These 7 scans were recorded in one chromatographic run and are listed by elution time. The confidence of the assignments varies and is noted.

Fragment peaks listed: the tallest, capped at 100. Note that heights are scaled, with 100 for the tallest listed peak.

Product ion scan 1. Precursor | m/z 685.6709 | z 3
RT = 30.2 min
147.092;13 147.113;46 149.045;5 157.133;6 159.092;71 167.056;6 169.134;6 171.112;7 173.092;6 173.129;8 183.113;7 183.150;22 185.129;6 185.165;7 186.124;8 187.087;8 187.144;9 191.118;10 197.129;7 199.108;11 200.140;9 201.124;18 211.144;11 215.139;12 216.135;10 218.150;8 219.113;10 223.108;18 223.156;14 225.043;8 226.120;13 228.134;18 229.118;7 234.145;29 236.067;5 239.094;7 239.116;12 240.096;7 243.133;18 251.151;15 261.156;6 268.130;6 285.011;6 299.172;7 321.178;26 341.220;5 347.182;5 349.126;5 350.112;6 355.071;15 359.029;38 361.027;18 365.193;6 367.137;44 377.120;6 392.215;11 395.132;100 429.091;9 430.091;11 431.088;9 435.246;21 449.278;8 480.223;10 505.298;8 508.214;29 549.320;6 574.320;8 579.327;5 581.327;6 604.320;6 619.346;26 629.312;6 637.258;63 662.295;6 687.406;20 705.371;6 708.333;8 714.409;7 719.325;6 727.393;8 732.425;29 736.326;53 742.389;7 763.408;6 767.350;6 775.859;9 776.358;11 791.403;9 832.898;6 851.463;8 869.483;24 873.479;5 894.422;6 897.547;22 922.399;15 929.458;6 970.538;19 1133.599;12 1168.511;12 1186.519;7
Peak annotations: 147.113: y1+ | 157.133: internal LA-CO | 159.092: immonium W | 185.129: internal LA | 200.140: internal LN-CO | 201.124: internal EV-CO | 215.139: internal IE-CO | 216.135: y2-H2O+ | 223.156: internal HI-CO | 228.134: internal LN | 229.118: internal EV | 234.145: y2+ | 239.116: internal TH | 243.133: internal IE | 251.151: internal HI | 299.172: internal NLA | 321.178: y3+ | 341.220: internal LNL | 365.193: internal HLN | 367.137: a3+ | 377.120: b3-H2O+ | 392.215: y4+ | 395.132: b3+ | 435.246: y8++ | 480.223: a4+ | 505.298: y5+ | 508.214: b4+ | 619.346: y6+ | 637.258: b5+ | 662.295: b10++ | 708.333: a6+ | 714.409: y7-H2O+ | 732.425: y7+ | 736.326: b6+ | 767.350: b12-NH3++ | 775.859: b12++ | 776.358: b12++ isotope | 851.463: y8-H2O+ | 869.483: y8+ | 922.399: b7+ | 970.538: y9+ | 1133.599: y10+ | 1168.511: b9-H2O+ | 1186.519: b9+
Best hit: (fo)-NDHIEVWYTHLNLASSK
P(correct): 0.70
Other possibilities: anything else (0.30)

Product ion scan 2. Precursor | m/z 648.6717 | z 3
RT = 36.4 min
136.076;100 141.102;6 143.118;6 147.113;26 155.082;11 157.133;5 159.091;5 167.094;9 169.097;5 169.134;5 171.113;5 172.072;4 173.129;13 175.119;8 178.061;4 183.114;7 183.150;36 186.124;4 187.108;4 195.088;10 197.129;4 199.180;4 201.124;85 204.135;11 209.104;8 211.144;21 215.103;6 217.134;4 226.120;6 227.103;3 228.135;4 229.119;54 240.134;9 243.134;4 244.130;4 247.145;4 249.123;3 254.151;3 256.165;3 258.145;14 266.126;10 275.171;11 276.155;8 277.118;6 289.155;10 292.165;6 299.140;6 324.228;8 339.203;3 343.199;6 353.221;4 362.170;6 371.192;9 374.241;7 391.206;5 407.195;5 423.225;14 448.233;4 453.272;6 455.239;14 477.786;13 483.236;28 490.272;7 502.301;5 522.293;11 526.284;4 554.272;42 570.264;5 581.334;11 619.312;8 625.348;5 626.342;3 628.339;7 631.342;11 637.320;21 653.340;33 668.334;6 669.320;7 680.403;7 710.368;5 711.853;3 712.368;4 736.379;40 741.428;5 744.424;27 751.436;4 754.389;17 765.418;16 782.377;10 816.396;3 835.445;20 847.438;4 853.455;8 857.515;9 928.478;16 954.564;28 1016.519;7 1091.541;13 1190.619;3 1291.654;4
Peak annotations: 136.076: immonium Y | 143.118: internal AV-CO | 147.113: y1+ | 167.094: internal GH-CO | 171.113: internal AV | 173.129: internal VT-CO | 183.114: internal VT-H2O | 187.108: internal DV-CO | 195.088: internal GH | 201.124: internal VT | 209.104: internal HA | 215.103: internal DV | 244.130: internal KD | 247.145: internal VF | 249.123: internal FE-CO | 258.145: y2-H2O+ | 266.126: internal GHA | 276.155: y2+ | 277.118: internal FE | 289.155: b2+ | 292.165: internal YK | 343.199: internal KDV | 362.170: internal DVF | 407.195: internal YKD | 423.225: y3+ | 455.239: a4+ | 483.236: b4+ | 522.293: y4+ | 554.272: b5+ | 619.312: y5-H2O+ | 625.348: a6+ | 637.320: y5+ | 653.340: b6+ | 711.853: b12++ | 736.379: b7-H2O+ | 754.389: b7+ | 765.418: y6+ | 835.445: b8-H2O+ | 853.455: b8+ | 928.478: y7+ | 1016.519: b9+ | 1091.541: y8+ | 1190.619: y9+ | 1291.654: y10+
Best hit: (fo)-IFGHAVTVYYKDVFEK
P(correct): 0.90

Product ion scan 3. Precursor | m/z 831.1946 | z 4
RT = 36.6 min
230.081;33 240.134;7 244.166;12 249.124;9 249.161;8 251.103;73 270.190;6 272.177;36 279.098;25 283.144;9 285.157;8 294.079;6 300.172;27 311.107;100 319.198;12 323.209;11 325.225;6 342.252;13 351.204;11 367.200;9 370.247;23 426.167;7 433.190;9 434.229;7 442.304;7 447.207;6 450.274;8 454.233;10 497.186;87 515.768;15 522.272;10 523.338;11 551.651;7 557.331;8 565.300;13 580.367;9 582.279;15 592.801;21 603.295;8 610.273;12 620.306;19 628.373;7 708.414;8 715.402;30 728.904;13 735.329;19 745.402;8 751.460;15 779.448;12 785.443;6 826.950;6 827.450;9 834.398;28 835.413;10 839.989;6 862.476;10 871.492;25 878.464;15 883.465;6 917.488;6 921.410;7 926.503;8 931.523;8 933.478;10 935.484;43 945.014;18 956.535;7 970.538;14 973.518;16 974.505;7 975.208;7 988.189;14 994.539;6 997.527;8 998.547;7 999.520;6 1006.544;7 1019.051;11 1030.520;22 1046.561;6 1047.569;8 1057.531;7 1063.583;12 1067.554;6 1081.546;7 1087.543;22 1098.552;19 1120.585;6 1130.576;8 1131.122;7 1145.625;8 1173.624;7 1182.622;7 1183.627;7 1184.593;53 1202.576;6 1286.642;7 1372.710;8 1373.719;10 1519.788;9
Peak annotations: 240.134: b3-NH3+ | 319.198: y3+ | 342.252: a4+ | 351.204: internal PGPV | 370.247: b4+ | 434.229: y4+ | 450.274: b5-NH3+ | 515.768: y9++ | 565.300: internal PGPVVD | 592.801: y11++ | 620.306: y5+ | 728.904: b14++ | 735.329: y6+ | 745.402: b21+++ | 785.443: b15++ | 826.950: b16-H2O++ | 827.450: b16-NH3++ | 834.398: y7+ | 862.476: b17-H2O++ | 871.492: b17++ | 933.478: y8+ | 945.014: b18++ | 1030.520: y9+ | 1087.543: y10+ | 1184.593: y11+
Best hit: KAGIPLTQTRVGSM(ox)LTAFFTPGPVVDWDTAK at M+1
P(correct): 0.90

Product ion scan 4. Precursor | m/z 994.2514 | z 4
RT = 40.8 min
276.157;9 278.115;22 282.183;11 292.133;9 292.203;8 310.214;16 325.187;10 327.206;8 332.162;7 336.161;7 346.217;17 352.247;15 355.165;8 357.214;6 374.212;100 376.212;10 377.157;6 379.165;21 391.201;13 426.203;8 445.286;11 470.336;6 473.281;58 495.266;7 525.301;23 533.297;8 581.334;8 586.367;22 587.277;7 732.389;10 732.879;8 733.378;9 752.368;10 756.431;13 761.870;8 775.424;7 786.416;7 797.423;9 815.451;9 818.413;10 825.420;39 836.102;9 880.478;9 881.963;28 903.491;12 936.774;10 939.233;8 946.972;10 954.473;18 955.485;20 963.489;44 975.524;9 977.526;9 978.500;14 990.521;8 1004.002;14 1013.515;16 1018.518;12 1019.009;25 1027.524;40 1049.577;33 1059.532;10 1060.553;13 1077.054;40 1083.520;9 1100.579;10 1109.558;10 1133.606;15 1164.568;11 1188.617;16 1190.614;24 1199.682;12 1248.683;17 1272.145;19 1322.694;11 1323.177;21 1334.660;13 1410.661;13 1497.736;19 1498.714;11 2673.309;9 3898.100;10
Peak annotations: 278.115: internal NY | 292.133: internal QY | 310.214: b3-CH4SO+ | 327.206: internal NLV | 346.217: a3+ | 374.212: b3+ | 379.165: internal TYN | 391.201: internal YNL | 445.286: a4+ | 473.281: b4+ | 525.301: y8++ | 586.367: b5+ | 732.389: y12++ | 797.423: b7-H2O+ | 825.420: y14++ | 881.963: y15++ | 954.473: y16-H2O++ | 963.489: y16++ | 978.500: b8+ | 1018.518: y17-H2O++ | 1019.009: y17-NH3++ | 1027.524: y17++ | 1049.577: y8+ | 1077.054: y18++ | 1133.606: y19++ | 1190.614: y20++ | 1272.145: y21++ | 1322.694: y22++ | 1410.661: b12-H2O+
Best hit: M(ox)LLVIDNYDSFTYNLVQYLGELGEDVRVYRNDK at M+3
P(correct): 0.90

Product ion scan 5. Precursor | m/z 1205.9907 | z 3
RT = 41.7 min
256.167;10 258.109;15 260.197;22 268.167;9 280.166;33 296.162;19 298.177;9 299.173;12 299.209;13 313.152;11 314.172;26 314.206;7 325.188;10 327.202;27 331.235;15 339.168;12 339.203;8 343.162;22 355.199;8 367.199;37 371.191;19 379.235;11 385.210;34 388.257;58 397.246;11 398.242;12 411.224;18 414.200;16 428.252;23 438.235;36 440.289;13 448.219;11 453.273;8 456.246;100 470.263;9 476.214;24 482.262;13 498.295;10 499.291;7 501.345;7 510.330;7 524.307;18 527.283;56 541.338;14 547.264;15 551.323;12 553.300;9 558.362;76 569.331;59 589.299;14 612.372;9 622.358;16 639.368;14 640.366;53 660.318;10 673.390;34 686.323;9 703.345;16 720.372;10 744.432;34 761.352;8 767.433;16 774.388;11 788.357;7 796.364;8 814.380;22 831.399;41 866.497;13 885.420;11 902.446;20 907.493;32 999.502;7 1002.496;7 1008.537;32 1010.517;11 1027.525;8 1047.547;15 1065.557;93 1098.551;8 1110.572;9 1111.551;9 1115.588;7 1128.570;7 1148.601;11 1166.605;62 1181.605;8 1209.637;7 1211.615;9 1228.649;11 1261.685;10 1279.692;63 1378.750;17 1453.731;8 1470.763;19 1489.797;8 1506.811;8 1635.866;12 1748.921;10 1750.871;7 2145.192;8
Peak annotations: 256.167: internal IAA | 258.109: internal EQ | 260.197: y2+ | 280.166: internal PVT-H2O | 296.162: b3-H2O+ | 298.177: internal PVT | 299.173: internal GLGA | 313.152: internal PTN | 314.172: b3+ | 314.206: y3-NH3+ | 325.188: internal QPV | 327.202: internal IAAA | 331.235: y3+ | 343.162: internal DGLG | 367.199: b4-H2O+ | 371.191: internal LEQ | 385.210: b4+ | 388.257: y4+ | 397.246: internal PVTV | 428.252: a5+ | 438.235: b5-H2O+ | 456.246: b5+ | 470.263: internal VLEQ | 476.214: internal PTNY | 501.345: y5+ | 510.330: internal PVTVL | 541.338: y6-NH3+ | 551.323: b6-H2O+ | 558.362: y6+ | 569.331: b6+ | 589.299: internal PTNYL | 612.372: a7+ | 622.358: b7-H2O+ | 640.366: b7+ | 673.390: y7+ | 703.345: internal PTNYLN | 744.432: y8+ | 907.493: y9+ | 1008.537: y10+ | 1047.547: y11-H2O+ | 1065.557: y11+ | 1098.551: b11-NH3+ | 1115.588: b11+ | 1148.601: y12-H2O+ | 1166.605: y12+ | 1228.649: b12+ | 1261.685: y13-H2O+ | 1279.692: y13+ | 1378.750: y14+ | 1453.731: b14-NH3+ | 1470.763: b14+ | 1489.797: y15-NH3+ | 1506.811: y15+ | 1635.866: y16+ | 2145.192: y21+
Best hit: EIAAAIAPTNYLNQPVTVLEQVLTGTYADGLGAIK at M+1
P(correct): 0.98

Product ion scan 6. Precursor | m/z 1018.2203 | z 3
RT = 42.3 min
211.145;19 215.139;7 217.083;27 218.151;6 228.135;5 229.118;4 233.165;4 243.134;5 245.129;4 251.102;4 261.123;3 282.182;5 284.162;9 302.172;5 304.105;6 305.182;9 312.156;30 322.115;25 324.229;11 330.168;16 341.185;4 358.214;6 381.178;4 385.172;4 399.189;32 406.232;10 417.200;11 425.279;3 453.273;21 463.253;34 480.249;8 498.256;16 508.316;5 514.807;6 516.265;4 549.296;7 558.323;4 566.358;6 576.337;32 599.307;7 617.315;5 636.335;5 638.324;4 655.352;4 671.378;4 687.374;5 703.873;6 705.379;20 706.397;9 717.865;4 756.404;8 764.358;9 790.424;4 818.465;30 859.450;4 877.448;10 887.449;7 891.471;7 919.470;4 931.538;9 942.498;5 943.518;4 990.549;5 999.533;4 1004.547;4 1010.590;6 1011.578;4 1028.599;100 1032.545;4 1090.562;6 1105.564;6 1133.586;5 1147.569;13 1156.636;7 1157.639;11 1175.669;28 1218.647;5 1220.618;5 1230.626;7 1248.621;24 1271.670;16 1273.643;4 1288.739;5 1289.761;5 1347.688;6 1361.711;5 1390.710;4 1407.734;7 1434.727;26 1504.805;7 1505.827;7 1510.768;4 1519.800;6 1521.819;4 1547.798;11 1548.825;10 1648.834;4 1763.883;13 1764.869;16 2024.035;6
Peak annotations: 211.145: internal PI | 215.139: internal TI | 217.083: b2+ | 218.151: y2+ | 229.118: internal DL | 243.134: internal LE | 245.129: internal FP | 302.172: a3+ | 305.182: y3+ | 312.156: b3-H2O+ | 324.229: internal PIL | 330.168: b3+ | 358.214: internal LFP | 399.189: b4-H2O+ | 406.232: y4+ | 417.200: b4+ | 453.273: internal PILE | 463.253: y5+ | 498.256: b5-H2O+ | 514.807: y10++ | 516.265: b5+ | 558.323: y6-H2O+ | 566.358: internal PILEI | 576.337: y6+ | 599.307: b6-H2O+ | 617.315: b6+ | 636.335: b12++ | 687.374: y7-H2O+ | 705.379: y7+ | 717.865: b13++ | 818.465: y8+ | 859.450: a9+ | 887.449: b9+ | 931.538: y9+ | 1010.590: y10-H2O+ | 1011.578: y10-NH3+ | 1028.599: y10+ | 1156.636: b11+ | 1157.639: b11+ isotope | 1175.669: y11+ | 1271.670: b12+ | 1288.739: y12+ | 1434.727: b13+ | 1547.798: b14+ | 1763.883: b16+ | 2024.035: b18+
Best hit: DTISVTGNVLRDYLTDLFPILEIGTSAK at M+1
P(correct): 0.99

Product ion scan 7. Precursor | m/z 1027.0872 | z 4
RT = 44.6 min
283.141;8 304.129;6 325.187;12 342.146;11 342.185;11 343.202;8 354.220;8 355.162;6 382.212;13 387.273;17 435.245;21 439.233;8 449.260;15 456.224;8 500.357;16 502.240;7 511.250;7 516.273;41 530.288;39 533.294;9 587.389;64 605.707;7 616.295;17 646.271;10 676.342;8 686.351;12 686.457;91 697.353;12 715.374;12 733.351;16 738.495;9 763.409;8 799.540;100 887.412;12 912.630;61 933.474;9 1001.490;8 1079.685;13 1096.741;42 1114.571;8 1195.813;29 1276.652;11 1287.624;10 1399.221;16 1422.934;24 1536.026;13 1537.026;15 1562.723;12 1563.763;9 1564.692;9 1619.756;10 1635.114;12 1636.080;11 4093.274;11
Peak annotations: 325.187: b4-H2O+ | 342.185: internal PMI | 343.202: b4+ | 382.212: b5-H2O+ | 387.273: y3+ | 500.357: y4+ | 587.389: y5+ | 616.295: b7+ | 686.457: y6+ | 697.353: b8-H2O+ | 799.540: y7+ | 887.412: b10+ | 912.630: y8+ | 1096.741: y10+ | 1195.813: y11+ | 1276.652: b26-NH3++ | 1422.934: y13+ | 1536.026: y14+ | 1537.026: y14+ isotope | 1562.723: b16+ | 1619.756: b17+
Best hit: AAVTGDTVGDPYKDTAGPAVNPMIKVINIVALLIVSLIVR at M+1
P(correct): 0.50
Other possibilities: AAVTGDTVGDPYKDTAGPAVN(deam)PMIKVINIVALLIVSLIVR (0.40); anything else (0.10)

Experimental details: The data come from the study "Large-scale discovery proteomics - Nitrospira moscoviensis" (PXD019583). Organism(s): Nitrospira moscoviensis. Experimental condition: strain: M-1; genome: NZ_CP011801.1; material: cells; medium: NOB mineral salts medium with nitrite; setting: membrane bioreactor, steady state; extract: membrane protein fraction (DDM solubilised). The protease here was trypsin. Instrument: Q Exactive.